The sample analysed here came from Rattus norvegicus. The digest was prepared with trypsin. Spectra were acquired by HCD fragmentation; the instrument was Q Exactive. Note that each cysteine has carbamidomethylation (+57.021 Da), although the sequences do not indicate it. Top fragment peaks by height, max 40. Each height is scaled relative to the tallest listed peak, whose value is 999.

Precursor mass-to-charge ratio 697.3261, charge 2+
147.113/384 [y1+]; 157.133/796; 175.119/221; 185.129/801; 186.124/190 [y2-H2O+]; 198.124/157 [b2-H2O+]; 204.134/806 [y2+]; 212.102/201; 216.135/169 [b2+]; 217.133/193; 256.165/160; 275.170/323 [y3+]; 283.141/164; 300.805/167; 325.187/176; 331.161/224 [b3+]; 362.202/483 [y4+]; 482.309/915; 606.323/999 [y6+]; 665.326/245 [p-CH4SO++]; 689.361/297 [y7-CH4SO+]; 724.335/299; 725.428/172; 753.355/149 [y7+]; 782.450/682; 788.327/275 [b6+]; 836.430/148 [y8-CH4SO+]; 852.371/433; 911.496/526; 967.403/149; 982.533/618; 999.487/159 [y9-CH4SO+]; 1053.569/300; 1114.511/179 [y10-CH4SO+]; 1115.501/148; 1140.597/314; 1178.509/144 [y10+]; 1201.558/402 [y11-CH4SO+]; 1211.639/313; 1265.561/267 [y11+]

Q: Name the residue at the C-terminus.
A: K, lysine.

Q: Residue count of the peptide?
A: The peptide is 12 residues long.

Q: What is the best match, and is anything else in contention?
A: {"KSDYFM(+15.99)PFSAGK": 0.99}

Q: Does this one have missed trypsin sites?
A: 1, after K1.

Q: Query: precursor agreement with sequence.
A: That is an error of -0.5 ppm, since the calculated m/z is 697.3265.

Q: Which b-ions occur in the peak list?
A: b2, b3 and b6.